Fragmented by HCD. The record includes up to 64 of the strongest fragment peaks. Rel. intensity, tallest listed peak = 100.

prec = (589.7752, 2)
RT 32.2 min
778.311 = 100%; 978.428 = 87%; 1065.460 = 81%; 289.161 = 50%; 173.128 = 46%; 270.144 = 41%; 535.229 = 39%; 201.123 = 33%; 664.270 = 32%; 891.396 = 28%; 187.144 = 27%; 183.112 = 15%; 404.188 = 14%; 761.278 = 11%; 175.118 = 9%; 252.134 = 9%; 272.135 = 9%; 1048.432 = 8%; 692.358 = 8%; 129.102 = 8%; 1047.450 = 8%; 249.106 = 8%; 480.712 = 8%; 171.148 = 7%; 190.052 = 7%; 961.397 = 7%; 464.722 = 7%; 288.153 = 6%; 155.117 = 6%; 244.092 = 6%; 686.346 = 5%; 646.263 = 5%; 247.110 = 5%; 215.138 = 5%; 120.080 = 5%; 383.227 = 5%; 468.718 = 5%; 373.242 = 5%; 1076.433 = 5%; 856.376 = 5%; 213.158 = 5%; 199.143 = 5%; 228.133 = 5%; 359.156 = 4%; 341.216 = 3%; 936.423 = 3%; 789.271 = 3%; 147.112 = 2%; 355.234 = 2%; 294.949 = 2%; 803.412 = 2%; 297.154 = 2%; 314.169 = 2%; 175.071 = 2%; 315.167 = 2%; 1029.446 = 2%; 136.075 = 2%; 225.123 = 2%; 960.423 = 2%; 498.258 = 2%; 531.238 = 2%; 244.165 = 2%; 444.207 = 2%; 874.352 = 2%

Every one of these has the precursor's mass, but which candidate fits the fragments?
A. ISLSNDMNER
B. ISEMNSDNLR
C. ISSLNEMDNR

C, that is, ISSLNEMDNR.

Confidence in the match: very high
Labelled peaks: a2 at 173.128; internal SS at 175.071; y1 at 175.118; b2-H2O at 183.112; b2 at 201.123; internal LN at 228.133; internal NE at 244.092; b3-H2O at 270.144; y2-NH3 at 272.135; b3 at 288.153; y2 at 289.161; internal SLN-H2O at 297.154; internal SLN at 315.167; b4-H2O at 383.227; y3 at 404.188; internal SLNE at 444.207; y8-H2O++ at 480.712; b5-NH3 at 498.258; y4 at 535.229; y5-H2O at 646.263; y5 at 664.270; y6 at 778.311; y7 at 891.396; y8-H2O at 960.423; y8-NH3 at 961.397; y8 at 978.428; y9-H2O at 1047.450; y9-NH3 at 1048.432; y9 at 1065.460